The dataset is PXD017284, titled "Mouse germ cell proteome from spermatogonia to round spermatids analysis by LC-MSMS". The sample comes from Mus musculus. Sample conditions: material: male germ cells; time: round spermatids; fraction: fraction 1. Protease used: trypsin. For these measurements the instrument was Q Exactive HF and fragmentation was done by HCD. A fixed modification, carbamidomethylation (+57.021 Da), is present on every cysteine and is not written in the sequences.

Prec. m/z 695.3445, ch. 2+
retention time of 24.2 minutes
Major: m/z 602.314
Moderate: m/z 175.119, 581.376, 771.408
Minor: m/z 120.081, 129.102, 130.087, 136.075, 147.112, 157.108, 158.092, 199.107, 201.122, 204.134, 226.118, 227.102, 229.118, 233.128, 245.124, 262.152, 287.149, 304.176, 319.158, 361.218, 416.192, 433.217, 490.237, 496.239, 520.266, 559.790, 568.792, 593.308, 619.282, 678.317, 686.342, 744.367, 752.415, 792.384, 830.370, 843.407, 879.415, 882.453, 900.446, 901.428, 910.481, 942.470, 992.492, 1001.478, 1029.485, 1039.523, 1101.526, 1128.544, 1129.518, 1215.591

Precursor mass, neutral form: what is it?
Result 1388.674 Da; calc: (m/z − 1.00728) × 2.

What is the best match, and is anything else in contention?
ADFREPNAQVSR, very high

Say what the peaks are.
ion	m/z
immonium F	120.081
y1-H2O	157.108
y1-NH3	158.092
y1	175.119
internal-EP-CO	199.107
internal-EP	227.102
y2-NH3	245.124
y2	262.152
internal-FR	304.176
y3	361.218
internal-FRE	433.217
b4	490.237
y9-NH3++	520.266
y10-H2O++	593.308
y10++	602.314
b5	619.282
precursor-H2O++	686.342
y7	771.408
b7	830.370
y8-H2O	882.453
y8	900.446
b8	901.428
a9	1001.478
b9	1029.485
y9-NH3	1039.523
b10	1128.544
b11	1215.591